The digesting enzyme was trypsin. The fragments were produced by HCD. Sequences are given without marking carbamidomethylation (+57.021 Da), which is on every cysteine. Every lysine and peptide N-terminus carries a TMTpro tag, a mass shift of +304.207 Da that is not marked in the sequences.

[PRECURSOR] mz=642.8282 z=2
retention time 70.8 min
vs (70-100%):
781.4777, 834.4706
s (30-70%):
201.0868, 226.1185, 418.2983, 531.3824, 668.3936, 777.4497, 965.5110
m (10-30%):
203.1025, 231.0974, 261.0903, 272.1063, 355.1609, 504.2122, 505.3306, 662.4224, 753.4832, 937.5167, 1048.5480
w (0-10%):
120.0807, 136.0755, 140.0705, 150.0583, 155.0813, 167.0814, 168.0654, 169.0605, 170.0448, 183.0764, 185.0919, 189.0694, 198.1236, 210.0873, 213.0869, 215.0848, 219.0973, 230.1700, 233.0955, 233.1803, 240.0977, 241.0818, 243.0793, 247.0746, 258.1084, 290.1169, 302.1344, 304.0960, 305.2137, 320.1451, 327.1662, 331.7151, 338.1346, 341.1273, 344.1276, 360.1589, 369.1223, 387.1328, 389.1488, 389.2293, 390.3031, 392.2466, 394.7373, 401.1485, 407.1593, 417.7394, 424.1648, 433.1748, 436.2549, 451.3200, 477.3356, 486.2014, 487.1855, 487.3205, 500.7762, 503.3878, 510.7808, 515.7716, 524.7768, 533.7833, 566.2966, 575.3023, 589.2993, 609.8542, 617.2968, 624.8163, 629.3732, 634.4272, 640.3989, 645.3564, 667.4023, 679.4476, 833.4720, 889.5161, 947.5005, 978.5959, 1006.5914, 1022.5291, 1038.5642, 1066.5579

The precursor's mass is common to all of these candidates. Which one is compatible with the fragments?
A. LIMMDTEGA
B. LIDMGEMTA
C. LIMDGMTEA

Chosen: C (LIMDGMTEA). Totals of matched b and y ions: 3 for A, 4 for B and 9 for C.

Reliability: very strong, 99%
Peaks accounted for: internal GM = 189.07; y2-H2O = 201.09; internal TE-CO = 203.10; internal TE-H2O = 213.09; internal MT-H2O = 215.08; y2 = 219.10; internal TE = 231.10; internal MT = 233.10; internal MD = 247.07; internal GMT-H2O = 272.11; internal GMT = 290.12; y3-H2O = 302.13; internal MDG = 304.10; intact tag = 305.21; y3 = 320.15; internal IMD = 360.16; a1 = 390.30; b1 = 418.30; y4-H2O = 433.17; a2 = 503.39; b2 = 531.38; a3 = 634.43; b3 = 662.42; b4 = 777.45; b5 = 834.47; a6 = 937.52; b6-H2O = 947.50; b6 = 965.51; a7 = 1038.56; b7-H2O = 1048.55; b7 = 1066.56